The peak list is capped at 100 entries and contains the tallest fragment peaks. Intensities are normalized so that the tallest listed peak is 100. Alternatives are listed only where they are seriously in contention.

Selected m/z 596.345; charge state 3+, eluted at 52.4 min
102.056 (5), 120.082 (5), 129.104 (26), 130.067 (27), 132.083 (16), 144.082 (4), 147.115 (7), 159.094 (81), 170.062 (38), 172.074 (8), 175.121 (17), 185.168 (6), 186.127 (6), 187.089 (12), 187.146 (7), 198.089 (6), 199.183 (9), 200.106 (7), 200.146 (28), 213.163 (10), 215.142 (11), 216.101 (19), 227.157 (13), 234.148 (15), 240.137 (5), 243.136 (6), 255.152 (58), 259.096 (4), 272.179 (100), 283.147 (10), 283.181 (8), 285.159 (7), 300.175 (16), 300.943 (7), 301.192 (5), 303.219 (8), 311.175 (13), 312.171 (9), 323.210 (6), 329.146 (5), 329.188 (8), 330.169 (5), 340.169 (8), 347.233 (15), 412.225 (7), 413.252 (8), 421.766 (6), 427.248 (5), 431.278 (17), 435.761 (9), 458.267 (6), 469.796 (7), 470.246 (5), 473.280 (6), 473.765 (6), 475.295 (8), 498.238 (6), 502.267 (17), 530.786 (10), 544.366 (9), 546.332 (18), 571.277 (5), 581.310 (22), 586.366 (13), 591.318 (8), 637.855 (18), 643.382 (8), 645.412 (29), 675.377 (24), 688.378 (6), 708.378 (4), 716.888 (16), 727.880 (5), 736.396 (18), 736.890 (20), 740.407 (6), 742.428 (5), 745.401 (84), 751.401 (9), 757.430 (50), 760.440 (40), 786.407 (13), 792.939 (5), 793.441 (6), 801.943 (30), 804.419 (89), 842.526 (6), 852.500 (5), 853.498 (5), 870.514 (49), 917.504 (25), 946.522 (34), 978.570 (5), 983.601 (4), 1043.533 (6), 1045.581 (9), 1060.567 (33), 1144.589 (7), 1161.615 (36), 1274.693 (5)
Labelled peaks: 147.12: y1 +K | 234.15: y2 +S | 347.23: y3 +L | 475.30: y4 +Q | 546.33: y5 +A | 675.38: y6 +E | 804.42: y7 +E | 917.50: y8 +I | 473.28: b5 | 586.37: b6 +I | 643.38: b7 +G | 757.43: b8 +N | 870.51: b9 +L | 435.76: b9++ | 983.60: b10 +I | 129.10: y1-H2O | 458.27: y4-NH3 | 329.19: y6-H2O++ | 786.41: y7-H2O | 740.41: b8-NH3 | 852.50: b9-H2O | 427.25: b9-NH3++ | 285.16: IGN internal | 102.06: imm. E
Assignment: KVGSTIGNLIEEAQLSK
Confidence: firm
Theoretical neutral mass: 1785.9836 Da | Explained intensity: 26% | Cleavages seen: 12 of 16 | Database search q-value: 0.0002 | Protein match: CopY/TcrY family copper transport repressor (RAK27_05980, A0AAW9JX34) | Location: 95-111 | Protein's organism: Carnobacterium maltaromaticum | Neutral mass: 1786.013 Da
Probable co-eluting peptide: WLGGTLTNWDTIQKR, 3+, precursor 596.99. Ions: 175.12: y1 | 300.18: b2 | 303.22: y2 | 431.28: y3 | 544.37: y4 | 645.41: y5 | 760.44: y6 | 946.52: y7 | 1060.57: y8 | 1161.62: y9 | 1274.69: y10

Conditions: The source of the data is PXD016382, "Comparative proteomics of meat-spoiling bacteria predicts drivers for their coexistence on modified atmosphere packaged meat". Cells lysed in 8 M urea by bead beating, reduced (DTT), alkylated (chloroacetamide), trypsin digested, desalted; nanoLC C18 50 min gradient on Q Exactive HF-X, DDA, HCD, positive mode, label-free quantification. The sample: material: bacterial cells; medium: meat simulation medium; time: exponential growth phase. The protease here was trypsin. For these measurements the instrument was Q Exactive HF-X and fragmentation was done by HCD.